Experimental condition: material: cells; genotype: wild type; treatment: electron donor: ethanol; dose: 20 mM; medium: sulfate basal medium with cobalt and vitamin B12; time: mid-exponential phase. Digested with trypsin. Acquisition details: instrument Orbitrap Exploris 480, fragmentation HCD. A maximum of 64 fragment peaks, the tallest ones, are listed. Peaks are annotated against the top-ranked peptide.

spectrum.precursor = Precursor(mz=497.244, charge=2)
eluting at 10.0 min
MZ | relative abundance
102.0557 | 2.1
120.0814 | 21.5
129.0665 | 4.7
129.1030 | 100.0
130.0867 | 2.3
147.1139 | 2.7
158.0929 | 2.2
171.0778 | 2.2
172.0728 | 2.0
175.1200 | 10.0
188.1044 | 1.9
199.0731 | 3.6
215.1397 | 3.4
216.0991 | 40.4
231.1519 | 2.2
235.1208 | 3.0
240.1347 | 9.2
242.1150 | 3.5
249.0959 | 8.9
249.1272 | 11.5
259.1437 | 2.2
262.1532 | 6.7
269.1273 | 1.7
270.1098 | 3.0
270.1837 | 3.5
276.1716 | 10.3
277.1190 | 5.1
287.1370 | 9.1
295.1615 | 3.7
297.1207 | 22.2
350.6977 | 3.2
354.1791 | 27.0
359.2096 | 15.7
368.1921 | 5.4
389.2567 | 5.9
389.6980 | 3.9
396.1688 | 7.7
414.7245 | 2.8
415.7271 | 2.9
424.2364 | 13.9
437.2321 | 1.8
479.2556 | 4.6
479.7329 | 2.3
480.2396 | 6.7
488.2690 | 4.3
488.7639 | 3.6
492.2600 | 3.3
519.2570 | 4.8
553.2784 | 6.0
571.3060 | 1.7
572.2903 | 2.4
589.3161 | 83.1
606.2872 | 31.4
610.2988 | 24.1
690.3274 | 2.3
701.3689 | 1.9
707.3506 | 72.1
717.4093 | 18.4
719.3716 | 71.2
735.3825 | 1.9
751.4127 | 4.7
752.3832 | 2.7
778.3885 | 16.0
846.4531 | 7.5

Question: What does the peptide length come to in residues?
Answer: Residues: 10.

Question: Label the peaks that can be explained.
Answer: 707.3506: y7, 216.0991: b2, 354.1791: y7^2+, 610.2988: y6, 120.0814: Imm-F, 778.3885: y8, 175.1200: y1, 287.1370: b3, 262.1532: y2, 553.2784: y5, 389.6980: y8^2+, 199.0731: b2-NH3, 270.1098: b3-NH3, 690.3274: y7-NH3, 259.1437: a3, 158.0929: y1-NH3, 188.1044: a2, 269.1273: b3-H2O

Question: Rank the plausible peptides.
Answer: TNAPGGFSSR - 0.99